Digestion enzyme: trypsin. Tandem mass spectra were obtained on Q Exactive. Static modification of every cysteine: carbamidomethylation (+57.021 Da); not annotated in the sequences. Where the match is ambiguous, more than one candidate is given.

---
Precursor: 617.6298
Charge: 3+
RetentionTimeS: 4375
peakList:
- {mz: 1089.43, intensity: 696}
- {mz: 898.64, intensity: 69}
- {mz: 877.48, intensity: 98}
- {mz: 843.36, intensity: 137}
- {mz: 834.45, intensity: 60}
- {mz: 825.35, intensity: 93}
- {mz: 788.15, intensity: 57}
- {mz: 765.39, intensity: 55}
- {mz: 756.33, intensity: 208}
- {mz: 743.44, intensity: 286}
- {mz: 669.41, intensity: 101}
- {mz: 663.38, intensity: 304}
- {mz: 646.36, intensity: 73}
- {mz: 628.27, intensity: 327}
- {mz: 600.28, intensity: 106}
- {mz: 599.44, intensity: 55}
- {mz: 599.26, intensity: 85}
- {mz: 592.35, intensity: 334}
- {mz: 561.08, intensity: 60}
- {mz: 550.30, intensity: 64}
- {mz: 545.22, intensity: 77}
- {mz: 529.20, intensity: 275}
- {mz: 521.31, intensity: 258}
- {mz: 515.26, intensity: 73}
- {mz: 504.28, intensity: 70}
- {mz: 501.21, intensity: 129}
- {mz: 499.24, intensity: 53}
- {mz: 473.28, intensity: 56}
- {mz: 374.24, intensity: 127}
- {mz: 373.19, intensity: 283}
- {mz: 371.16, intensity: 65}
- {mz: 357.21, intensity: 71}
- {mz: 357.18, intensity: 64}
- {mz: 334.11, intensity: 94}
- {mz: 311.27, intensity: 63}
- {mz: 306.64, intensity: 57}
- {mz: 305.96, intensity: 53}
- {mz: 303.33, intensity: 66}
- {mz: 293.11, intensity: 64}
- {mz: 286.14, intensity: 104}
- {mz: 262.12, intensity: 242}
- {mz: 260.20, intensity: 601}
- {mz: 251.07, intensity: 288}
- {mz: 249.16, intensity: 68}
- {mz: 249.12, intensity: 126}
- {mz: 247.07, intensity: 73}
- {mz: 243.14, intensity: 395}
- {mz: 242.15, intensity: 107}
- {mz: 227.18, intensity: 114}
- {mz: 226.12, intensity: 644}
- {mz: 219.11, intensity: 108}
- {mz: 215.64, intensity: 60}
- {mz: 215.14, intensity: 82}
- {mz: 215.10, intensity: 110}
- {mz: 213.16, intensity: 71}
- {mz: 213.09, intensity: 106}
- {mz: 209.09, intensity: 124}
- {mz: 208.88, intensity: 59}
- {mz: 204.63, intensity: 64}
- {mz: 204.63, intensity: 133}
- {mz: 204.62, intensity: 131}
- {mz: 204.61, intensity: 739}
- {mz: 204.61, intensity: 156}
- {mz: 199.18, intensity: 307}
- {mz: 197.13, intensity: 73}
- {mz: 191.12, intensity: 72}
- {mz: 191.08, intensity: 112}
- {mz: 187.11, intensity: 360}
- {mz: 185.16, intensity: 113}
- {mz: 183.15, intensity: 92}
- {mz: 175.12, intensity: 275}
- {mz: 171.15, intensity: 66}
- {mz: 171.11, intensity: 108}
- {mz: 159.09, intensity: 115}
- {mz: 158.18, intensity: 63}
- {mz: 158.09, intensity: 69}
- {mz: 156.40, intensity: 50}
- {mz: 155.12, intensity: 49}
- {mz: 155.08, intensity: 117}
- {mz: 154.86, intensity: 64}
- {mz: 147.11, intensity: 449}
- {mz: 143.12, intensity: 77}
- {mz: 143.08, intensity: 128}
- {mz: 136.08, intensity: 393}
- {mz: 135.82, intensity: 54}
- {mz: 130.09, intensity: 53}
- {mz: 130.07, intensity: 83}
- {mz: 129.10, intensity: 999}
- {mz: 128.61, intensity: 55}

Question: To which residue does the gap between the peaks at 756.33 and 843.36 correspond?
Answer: Spacing 87.03 -> serine (S), residue mass 87.03.

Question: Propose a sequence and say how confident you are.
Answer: FEDHVQSMDVAAFNKI
Posterior probability: 0.99

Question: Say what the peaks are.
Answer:
int VAA: 242.15
a2: 249.12
y2: 260.20
int DVA: 286.14
int SMD: 334.11
int DVAA: 357.18
y3-NH3: 357.21
y3: 374.24
a4: 501.21
y4-NH3: 504.28
y4: 521.31
b4: 529.20
b9 2+: 545.22
y5: 592.35
a5: 600.28
b5: 628.27
y6-NH3: 646.36
y6: 663.38
b6: 756.33
b7-H2O: 825.35
b7: 843.36
y8: 877.48
b9: 1089.43

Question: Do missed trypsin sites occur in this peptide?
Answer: Missed after K15; count 1.

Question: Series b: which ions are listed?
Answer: b4, b5, b6, b7 and b9.